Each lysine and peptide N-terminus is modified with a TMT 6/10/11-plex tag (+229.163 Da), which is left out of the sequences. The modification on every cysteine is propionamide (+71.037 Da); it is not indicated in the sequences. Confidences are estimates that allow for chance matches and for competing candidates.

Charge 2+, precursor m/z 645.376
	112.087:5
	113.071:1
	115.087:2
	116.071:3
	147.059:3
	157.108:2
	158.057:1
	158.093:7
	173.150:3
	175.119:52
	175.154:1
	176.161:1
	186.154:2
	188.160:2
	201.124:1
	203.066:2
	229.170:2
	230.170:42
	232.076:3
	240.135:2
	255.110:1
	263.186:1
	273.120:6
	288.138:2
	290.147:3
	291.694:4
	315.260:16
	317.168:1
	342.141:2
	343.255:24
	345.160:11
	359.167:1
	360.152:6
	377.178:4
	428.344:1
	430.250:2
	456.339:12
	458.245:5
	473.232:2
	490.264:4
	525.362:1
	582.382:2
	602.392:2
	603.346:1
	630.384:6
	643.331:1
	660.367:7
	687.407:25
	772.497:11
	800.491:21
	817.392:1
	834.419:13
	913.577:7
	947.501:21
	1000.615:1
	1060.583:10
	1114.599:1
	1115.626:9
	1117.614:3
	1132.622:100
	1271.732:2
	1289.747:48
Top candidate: LLCGLLSDR (99%)
Modifications: only the fixed ones
Share of listed intensity explained: 71%
Cleavages seen: 8 of 8
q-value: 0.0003
Measured neutral mass: 1288.737 Da
Stretches of unproven order: none
Fragment annotation: 112.087: immonium R-17, 157.108: y1-18, 158.093: y1-17, 175.119: y1, 201.124: int LS, 203.066: int SD, 230.170: whole tag, 232.076: int CG, 273.120: y2-17, 288.138: int LC, 290.147: y2, 315.260: a1, 343.255: b1, 345.160: int LCG, 359.167: y3-18, 360.152: y3-17, 377.178: y3, 428.344: a2, 456.339: b2, 458.245: int LCGL, 473.232: y4-17, 490.264: y4, 602.392: a3, 603.346: y5, 630.384: b3, 660.367: y6, 687.407: b4, 772.497: a5, 800.491: b5, 817.392: y7-17, 834.419: y7, 913.577: b6, 947.501: y8, 1000.615: b7, 1115.626: b8, 1289.747: parent

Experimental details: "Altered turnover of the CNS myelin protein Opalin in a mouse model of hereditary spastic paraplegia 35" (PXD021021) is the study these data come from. Species sampled: Mus musculus. Experimental condition: material: brain myelin; mixed conditions: wild type and FA2H knockout at 6, 13 and 17 months. Protein cleavage by trypsin. Instrument of acquisition: LTQ Orbitrap Velos. Fragment peaks have been charge-reduced to 1+ wherever their charge could be determined.